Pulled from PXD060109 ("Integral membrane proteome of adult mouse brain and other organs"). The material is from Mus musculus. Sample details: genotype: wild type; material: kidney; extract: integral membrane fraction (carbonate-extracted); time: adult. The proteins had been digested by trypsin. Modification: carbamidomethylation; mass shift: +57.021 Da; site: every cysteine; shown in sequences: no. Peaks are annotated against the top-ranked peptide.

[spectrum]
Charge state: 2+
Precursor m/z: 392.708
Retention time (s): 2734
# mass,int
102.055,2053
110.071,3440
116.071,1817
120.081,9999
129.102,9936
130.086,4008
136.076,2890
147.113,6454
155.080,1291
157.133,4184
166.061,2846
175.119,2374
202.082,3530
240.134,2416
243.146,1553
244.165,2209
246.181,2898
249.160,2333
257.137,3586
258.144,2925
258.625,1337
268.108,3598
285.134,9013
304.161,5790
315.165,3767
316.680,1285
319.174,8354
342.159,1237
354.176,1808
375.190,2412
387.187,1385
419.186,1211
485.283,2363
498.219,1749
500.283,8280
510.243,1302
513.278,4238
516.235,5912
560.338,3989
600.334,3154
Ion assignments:
y1 +K 147.11
y5 500.28
y6^2 +H 319.17
b2 +FH 285.13
b3 +G 342.16
b5 +PA 510.24
y1-H2O 129.10
y1-NH3 130.09
y2-NH3 258.14
a2 257.14
internal GP 155.08
internal GPAQ 354.18
immonium H 110.07
immonium F 120.08
Possible identities:
1. FHGPAQK [0.99]
Modified residues: none
Chemical formula: C36H53N11O9
Theoretical neutral mass: 783.4028 Da
Cleavages seen: 5 of 6
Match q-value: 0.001
Protein's organism: Mus musculus
Measured neutral mass: 783.401 Da
Order taken from the database: P4-A5